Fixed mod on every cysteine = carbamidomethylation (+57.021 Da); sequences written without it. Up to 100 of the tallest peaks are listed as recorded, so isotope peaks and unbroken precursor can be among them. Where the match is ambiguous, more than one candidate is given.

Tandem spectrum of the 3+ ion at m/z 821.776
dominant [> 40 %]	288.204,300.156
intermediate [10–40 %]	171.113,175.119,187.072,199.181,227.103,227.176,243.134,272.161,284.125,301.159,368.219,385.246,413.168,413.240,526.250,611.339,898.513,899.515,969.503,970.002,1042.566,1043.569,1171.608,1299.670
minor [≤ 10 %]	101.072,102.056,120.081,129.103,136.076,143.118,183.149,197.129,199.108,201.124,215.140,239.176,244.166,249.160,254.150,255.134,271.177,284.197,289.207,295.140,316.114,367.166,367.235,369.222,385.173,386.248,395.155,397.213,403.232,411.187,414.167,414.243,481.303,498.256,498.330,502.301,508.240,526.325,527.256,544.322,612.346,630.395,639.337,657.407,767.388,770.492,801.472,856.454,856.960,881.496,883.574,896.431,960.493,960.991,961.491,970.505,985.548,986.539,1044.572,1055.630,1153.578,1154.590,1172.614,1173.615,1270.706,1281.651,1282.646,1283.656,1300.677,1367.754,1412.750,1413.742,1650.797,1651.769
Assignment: IGELLPEGELLQEGSPGNKVDLR (0.99)
Mods: none; Theoretical neutral mass: 2462.3017 Da; Explained intensity: 78%; Cleavages seen: 16 of 22; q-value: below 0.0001; From protein: AhpC/TSA family protein (NCU06880, Q7S3H3); Location: 43-65; Species: Neurospora crassa; Neutral mass: 2462.306 Da
Identified fragments:
m/z 101.072: Imm-Q
m/z 102.056: Imm-E
m/z 143.118: a2
m/z 171.113: b2
m/z 175.119: y1
m/z 187.072: GE internal
m/z 199.108: PE-CO internal
m/z 199.181: LL-CO internal
m/z 215.140: EL-CO internal
m/z 227.103: PE internal
m/z 227.176: LL internal
m/z 243.134: EL internal
m/z 271.177: y2-NH3
m/z 272.161: a3
m/z 284.125: PEG internal
m/z 288.204: y2
m/z 289.207: y2 13C
m/z 300.156: b3
m/z 301.159: b3 13C
m/z 316.114: EGE internal
m/z 385.246: a4
m/z 386.248: a4 13C
m/z 403.232: y3
m/z 413.168: PEGE internal
m/z 413.240: b4
m/z 414.243: b4 13C
m/z 498.330: a5
m/z 502.301: y4
m/z 526.250: PEGEL internal
m/z 526.325: b5
m/z 527.256: PEGEL internal 13C
m/z 630.395: y5
m/z 639.337: PEGELL internal
m/z 856.454: y16²⁺
m/z 856.960: y16²⁺ 13C
m/z 898.513: y8
m/z 899.515: y8 13C
m/z 960.493: y18-H2O²⁺
m/z 960.991: y18-NH3²⁺
m/z 961.491: y18-NH3²⁺ 13C
m/z 969.503: y18²⁺
m/z 970.002: y18²⁺ 13C
m/z 970.505: y18²⁺ 13C2
m/z 985.548: y9
m/z 1042.566: y10
m/z 1043.569: y10 13C
m/z 1044.572: y10 13C2
m/z 1154.590: y11-NH3
m/z 1171.608: y11
m/z 1172.614: y11 13C
m/z 1173.615: y11 13C2
m/z 1281.651: y12-H2O
m/z 1282.646: y12-NH3
m/z 1283.656: y12-NH3 13C
m/z 1299.670: y12
m/z 1300.677: y12 13C
m/z 1412.750: y13
m/z 1413.742: y13 13C

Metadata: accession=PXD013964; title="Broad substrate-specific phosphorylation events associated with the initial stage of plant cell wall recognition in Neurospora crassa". This one is from Neurospora crassa. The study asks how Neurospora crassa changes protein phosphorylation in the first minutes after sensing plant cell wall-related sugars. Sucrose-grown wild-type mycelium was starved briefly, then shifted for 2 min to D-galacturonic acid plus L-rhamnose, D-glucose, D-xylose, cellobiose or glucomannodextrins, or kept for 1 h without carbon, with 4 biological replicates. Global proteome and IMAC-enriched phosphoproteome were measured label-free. Sample conditions: strain: FGSC 2489; genotype: wild type; medium: Vogel's salts, pre-grown on 2% sucrose; treatment: cellobiose; dose: 0.5%; time: 2 minute. Protease used: trypsin. Source instrument: Q Exactive.